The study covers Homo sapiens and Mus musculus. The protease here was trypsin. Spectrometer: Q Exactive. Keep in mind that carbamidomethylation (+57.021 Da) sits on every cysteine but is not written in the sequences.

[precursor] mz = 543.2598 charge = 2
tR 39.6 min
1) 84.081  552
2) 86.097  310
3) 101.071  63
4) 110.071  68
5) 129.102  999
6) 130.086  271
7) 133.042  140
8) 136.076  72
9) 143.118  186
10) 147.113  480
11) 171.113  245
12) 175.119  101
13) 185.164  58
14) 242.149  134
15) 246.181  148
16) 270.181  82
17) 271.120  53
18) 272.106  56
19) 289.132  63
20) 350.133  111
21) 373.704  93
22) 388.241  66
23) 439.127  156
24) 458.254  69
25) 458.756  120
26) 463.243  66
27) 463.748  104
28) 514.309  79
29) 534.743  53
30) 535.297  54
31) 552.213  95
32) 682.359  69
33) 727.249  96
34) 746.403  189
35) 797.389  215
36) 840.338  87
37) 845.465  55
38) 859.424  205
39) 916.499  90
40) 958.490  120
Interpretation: CKDCYLVK [99%]
Chemical formula: C46H76N12O14S2
Calculated mass: 1084.5045 Da
Intensity explained: 63%
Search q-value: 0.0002
Protein: Large ribosomal subunit protein bL36m (MRPL36, Q9P0J6)
Taxon: Homo sapiens
Precursor neutral mass: 1084.505 Da
Labelled peaks: y1 at 147.113, y2 at 246.181, y5 at 682.359, y6 at 797.389, y7(2+) at 463.243, b2 at 289.132, b5 at 727.249, b6 at 840.338, y1-18 at 129.102, y1-17 at 130.086, b2-18 at 271.120, b2-17 at 272.106, a1 at 133.042, parent-17(2+) at 534.743, DCY internal at 439.127, DCYL internal at 552.213, K-17 immonium at 84.081, L/I immonium at 86.097, Y immonium at 136.076